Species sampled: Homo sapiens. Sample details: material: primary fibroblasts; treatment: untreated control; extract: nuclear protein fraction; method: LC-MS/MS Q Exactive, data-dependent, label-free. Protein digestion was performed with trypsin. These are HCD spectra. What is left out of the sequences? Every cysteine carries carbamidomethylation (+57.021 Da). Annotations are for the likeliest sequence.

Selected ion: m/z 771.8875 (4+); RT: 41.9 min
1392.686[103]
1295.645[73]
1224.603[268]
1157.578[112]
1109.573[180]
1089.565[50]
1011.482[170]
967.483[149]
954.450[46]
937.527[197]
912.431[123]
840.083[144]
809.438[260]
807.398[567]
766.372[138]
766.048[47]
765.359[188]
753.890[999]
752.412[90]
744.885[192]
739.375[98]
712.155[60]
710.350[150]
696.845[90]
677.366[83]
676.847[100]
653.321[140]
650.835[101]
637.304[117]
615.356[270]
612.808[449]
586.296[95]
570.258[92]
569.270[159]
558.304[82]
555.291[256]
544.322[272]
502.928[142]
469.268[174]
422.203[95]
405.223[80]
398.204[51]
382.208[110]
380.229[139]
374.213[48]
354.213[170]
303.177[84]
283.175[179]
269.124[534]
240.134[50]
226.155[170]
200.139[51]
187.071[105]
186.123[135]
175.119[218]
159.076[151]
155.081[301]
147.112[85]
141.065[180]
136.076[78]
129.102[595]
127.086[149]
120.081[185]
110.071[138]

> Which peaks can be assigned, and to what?
m/z 175.119: y1 +R
m/z 303.177: y3 +GA
m/z 374.213: y4 +A
m/z 544.322: y6 +GL
m/z 615.356: y7 +A
m/z 752.412: y8 +H
m/z 809.438: y9 +G
m/z 405.223: y9²⁺
m/z 937.527: y10 +K
m/z 469.268: y10²⁺
m/z 1109.573: y12 +GD
m/z 555.291: y12²⁺
m/z 1224.603: y13 +N(deam)
m/z 612.808: y13²⁺
m/z 676.847: y14²⁺ +K
m/z 753.890: y16²⁺ +PG
m/z 502.928: y16³⁺
m/z 967.483: y21²⁺
m/z 739.375: y24³⁺ +GPK
m/z 187.071: b2 +GE
m/z 653.321: b14²⁺
m/z 1392.686: y15-NH3
m/z 696.845: y15-NH3²⁺
m/z 744.885: y16-H2O²⁺
m/z 159.076: a2
m/z 127.086: internal PG-CO
m/z 155.081: internal PG
m/z 186.123: internal KG
m/z 226.155: internal PK
m/z 269.124: internal PGN
m/z 283.175: internal GPK
m/z 380.229: internal PGPK
m/z 382.208: internal PGNI
m/z 398.204: internal DPGK
m/z 586.296: internal PGNIGF
m/z 110.071: imm H
m/z 120.081: imm F

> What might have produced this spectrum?
GEPGNIGFPGPKGPTGDPGKN(deam)GDKGHAGLAGAR, firm, 99%

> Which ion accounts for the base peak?
mz=753.890; ion=y16²⁺; description=the last 16 residues (PGKNGDKGHAGLAGAR), charge 2+

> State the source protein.
Collagen alpha-2(I) chain (COL1A2, P08123), residues 487 to 519.